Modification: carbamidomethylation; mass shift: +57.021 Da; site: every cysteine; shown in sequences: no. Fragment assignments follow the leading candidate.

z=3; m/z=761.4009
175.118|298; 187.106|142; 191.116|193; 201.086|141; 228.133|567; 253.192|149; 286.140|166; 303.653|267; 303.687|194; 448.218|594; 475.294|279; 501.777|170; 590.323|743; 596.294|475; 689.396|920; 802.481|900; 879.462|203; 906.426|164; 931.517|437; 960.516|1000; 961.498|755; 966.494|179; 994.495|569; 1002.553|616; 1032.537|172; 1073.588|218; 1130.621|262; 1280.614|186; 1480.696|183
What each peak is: y_1 175.118; a_2 191.116; internal-AE 201.086; y_4 475.294; y_9^2+ 501.777; y_5 590.323; b_10-18^2+ 596.294; y_6 689.396; y_7 802.481; b_7 879.462; y_8 931.517; y_17-17^2+ 966.494; b_8 994.495; y_9 1002.553; y_18^2+ 1032.537; y_10 1073.588; b_11 1280.614; b_13 1480.696
Best match: AFDYRLIDQSAAEIVDTAKR
Est. probability: 99%
Mass error: +4.6 ppm; Bonds covered: 11 of 19; Protein: Small ribosomal subunit protein uS10 (rpsJ, A0A081V0Y7); Order taken from the database: A1-F2, D3-I7, Q9-S10, T17-K19

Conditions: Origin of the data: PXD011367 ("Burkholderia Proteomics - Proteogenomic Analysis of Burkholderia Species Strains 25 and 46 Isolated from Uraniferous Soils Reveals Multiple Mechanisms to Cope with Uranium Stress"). The specimen is from Burkholderia sp. H5.7(2011). Proteins were cut into peptides with trypsin. The peptides were measured on Q Exactive.